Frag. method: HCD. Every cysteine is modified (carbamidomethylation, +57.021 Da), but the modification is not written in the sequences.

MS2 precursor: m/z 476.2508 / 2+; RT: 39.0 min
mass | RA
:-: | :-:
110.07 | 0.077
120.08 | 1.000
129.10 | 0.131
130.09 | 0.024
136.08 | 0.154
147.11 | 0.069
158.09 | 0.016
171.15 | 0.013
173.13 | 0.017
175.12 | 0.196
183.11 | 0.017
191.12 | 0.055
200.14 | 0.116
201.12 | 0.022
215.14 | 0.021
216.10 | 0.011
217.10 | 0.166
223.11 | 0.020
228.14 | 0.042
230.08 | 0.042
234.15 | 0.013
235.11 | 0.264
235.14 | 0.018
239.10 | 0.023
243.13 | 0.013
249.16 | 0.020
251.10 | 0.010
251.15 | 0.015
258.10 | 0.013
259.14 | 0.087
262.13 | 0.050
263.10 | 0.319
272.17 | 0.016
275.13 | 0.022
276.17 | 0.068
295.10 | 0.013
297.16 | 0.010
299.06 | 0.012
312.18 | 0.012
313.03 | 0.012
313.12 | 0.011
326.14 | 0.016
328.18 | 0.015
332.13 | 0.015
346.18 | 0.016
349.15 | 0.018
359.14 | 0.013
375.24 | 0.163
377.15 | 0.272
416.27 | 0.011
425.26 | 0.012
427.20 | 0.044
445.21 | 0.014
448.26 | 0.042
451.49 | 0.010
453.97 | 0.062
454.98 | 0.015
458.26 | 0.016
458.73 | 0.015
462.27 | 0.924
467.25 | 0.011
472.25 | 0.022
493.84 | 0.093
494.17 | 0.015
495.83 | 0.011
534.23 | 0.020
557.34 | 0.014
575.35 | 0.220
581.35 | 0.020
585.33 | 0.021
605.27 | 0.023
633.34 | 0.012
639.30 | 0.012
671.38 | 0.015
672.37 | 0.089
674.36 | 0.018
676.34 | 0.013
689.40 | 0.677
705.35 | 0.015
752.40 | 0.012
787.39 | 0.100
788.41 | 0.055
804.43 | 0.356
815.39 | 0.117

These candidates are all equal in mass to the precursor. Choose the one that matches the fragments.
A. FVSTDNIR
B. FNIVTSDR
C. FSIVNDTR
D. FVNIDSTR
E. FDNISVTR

E, FDNISVTR. Counting the matched b and y ions gives 4 for A, 2 for B, 5 for C, 5 for D and 9 for E.

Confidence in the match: near certain, 99%
Assigned peaks:
120.08  imm F
158.09  y1-NH3
173.13  int(IS-CO)
175.12  y1
183.11  int(IS-H2O)
200.14  int(NI-CO)
201.12  int(IS)
228.14  int(NI)
230.08  int(DN)
235.11  a2
259.14  y2-NH3
263.10  b2
276.17  y2
349.15  a3
359.14  b3-H2O
375.24  y3
377.15  b3
462.27  y4
467.25  precursor-H2O²⁺
557.34  y5-H2O
575.35  y5
672.37  y6-NH3
689.40  y6
804.43  y7